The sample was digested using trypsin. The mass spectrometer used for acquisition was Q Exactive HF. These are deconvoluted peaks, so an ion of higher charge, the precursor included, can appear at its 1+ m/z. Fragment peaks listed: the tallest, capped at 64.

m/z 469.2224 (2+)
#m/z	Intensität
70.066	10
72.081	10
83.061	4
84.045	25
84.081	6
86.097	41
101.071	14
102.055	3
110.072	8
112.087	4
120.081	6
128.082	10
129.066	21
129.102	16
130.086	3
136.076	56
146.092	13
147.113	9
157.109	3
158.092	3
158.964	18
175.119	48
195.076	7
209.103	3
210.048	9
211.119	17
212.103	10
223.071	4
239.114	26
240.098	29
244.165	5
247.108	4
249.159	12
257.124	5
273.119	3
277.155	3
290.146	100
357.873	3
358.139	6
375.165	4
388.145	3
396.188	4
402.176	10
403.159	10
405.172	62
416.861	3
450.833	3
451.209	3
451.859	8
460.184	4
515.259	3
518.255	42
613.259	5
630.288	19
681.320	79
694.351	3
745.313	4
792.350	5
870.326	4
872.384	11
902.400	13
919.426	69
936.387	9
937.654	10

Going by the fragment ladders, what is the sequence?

A neutral mass of 936.430 Da follows from the precursor at m/z 469.2224 with charge 2+.

Here is the y series, read from the C-terminus and starting from water plus a proton (19.018):
y1 175.119: +156.101 = R
y2 290.146: +115.027 = D
y3 405.172: +115.026 = D
y4 518.255: +113.083 = L/I
y5 681.320: +163.065 = Y
From the final y ion to the full peptide (MH+): 256.12 = maybe Q + Q

Putting the steps together: [gap 256.12]YLDDR. This is not a full sequence. L is written for L/I.

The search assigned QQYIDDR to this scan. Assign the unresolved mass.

QQ weighs 256.117, for the gap of 256.12.
Whole peptide: calculated 936.430 Da, measured 936.430.

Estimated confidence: 99%
Ions assigned: 290.146 = y2; 681.320 = y5; 405.172 = y3; 136.076 = imm(Y); 175.119 = y1; 518.255 = y4; 86.097 = imm(L/I); 240.098 = b2-NH3; 239.114 = b2-H2O; 84.045 = imm(Q-NH3); 630.288 = b5-H2O; 101.071 = a1; 249.159 = internal-YI-CO; 402.176 = b3-H2O; 403.159 = b3-NH3; 257.124 = b2; 792.350 = y6-NH3; 745.313 = b6-H2O; 396.188 = y6-H2O²⁺; 112.087 = imm(R-NH3); 157.109 = y1-H2O; 388.145 = y3-NH3; 515.259 = b4-H2O; 273.119 = y2-NH3; 158.092 = y1-NH3; 277.155 = internal-YI